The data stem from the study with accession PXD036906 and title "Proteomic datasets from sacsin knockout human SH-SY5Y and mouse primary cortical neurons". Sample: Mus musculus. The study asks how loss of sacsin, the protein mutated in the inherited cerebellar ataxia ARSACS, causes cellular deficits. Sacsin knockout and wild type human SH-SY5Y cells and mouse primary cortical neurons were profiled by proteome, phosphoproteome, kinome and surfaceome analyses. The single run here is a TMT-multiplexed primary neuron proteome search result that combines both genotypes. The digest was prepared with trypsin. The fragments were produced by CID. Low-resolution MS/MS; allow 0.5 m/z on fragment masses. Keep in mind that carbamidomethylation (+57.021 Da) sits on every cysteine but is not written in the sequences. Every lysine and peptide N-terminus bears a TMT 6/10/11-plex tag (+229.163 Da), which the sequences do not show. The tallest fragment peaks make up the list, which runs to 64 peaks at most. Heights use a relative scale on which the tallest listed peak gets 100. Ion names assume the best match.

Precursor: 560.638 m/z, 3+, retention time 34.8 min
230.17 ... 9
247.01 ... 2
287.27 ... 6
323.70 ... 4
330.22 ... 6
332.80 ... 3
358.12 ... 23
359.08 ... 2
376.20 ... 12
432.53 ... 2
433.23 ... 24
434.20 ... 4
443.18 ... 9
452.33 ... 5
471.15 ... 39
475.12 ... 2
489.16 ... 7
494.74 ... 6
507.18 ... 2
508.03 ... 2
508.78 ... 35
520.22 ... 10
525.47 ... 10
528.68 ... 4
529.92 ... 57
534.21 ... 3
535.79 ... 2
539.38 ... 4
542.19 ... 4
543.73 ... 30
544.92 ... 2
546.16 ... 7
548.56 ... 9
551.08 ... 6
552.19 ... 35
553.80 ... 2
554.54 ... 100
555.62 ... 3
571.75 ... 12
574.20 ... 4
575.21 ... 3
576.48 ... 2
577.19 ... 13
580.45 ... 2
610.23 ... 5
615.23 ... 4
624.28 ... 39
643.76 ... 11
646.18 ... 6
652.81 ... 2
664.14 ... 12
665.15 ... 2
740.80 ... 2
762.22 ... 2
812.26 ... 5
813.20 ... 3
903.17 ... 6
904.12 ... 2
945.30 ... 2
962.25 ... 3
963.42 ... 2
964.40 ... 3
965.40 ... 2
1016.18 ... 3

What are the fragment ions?
624.28 b10^2 | 508.78 b7^2 | 552.19 b8^2 | 543.73 b8-H2O^2 or b8-NH3^2 | 433.23 y2 | 358.12 b1 | 577.19 y4 | 571.75 b9-H2O^2 | 376.20 y1 | 664.14 y5 | 643.76 b11-H2O^2 | 520.22 y3 | 443.18 b6-H2O^2 | 330.22 a1 | 615.23 b10-H2O^2 | 434.20 y2+i | 665.15 y5+i | 359.08 b1+i

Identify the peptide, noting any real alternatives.
QNTQSDISGSGK
Probability: 0.99